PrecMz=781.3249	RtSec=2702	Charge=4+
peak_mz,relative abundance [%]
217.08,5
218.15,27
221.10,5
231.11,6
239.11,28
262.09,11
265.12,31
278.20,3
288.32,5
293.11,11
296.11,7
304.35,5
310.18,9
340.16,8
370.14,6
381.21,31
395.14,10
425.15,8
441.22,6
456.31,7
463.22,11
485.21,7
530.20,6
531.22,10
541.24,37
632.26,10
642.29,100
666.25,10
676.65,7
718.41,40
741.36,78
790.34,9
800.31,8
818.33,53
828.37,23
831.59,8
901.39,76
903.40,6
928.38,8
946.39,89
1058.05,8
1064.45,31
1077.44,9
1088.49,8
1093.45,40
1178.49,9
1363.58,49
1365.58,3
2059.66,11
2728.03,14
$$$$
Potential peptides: {"YETHTGEQFWDNNHGQNYC(cam)VTC(cam)YAK": "99%"}
Modified residues: carbamidomethylation on C19 and carbamidomethylation on C22 | Formula: C135H184N38O45S2 | Precursor error: -0.5 ppm | Explained intensity: 78% | Organism: Schistosoma mansoni
Peak assignments: y2+ = 218.15, int TH-H2O = 221.10, int TH = 239.11, int TC(cam) = 262.09, a2+ = 265.12, b2+ = 293.11, int THT = 340.16, y3+ = 381.21, int C(cam)YA = 395.14, int TC(cam)Y = 425.15, int WDNN = 530.20, b4+ = 531.22, y4+ = 541.24, b5+ = 632.26, y5+ = 642.29, y6+ = 741.36, a7+ = 790.34, b7-H2O+ = 800.31, b7+ = 818.33, y7+ = 901.39, b8-H2O+ = 928.38, b8+ = 946.39, y8+ = 1064.45, b9+ = 1093.45, y9+ = 1178.49, y11+ = 1363.58

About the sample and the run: Sample origin: Schistosoma mansoni. Conditions of this sample: material: esophageal fragment; time: adult, 45 days after mouse infection. Digestion protease: trypsin.